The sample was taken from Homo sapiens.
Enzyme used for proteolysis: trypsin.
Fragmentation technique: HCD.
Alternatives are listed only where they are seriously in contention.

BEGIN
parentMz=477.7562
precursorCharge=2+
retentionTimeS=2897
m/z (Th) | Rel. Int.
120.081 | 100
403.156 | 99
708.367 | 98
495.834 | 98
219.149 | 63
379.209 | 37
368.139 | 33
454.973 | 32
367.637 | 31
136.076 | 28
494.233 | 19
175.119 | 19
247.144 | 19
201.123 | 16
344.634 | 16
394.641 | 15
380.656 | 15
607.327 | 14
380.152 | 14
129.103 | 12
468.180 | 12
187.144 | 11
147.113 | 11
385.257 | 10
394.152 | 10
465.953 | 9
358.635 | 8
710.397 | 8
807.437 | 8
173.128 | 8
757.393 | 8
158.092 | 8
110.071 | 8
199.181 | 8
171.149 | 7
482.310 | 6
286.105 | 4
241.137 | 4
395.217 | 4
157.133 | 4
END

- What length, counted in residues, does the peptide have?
  The peptide is 8 residues long.

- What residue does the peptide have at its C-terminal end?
  Arginine, R.

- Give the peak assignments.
  y1 +R 175.119
y3 +FG 379.209
y4 +D 494.233
y6 +TL 708.367
y7 +V 807.437
b2 +FV 247.144
y1-NH3 158.092
y7-H2O(2+) 395.217
a2 219.149
int VT-CO 173.128
int VT 201.123
immonium F 120.081

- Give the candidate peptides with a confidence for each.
  FVTLDFGR (confidence 99%)

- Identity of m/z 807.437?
  Assignment for m/z 807.437: y7, i.e. the last 7 residues (VTLDFGR), charge 1+.

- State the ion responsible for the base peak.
  The ion immonium F gives the peak at m/z 120.081; it corresponds to the immonium ion of phenylalanine.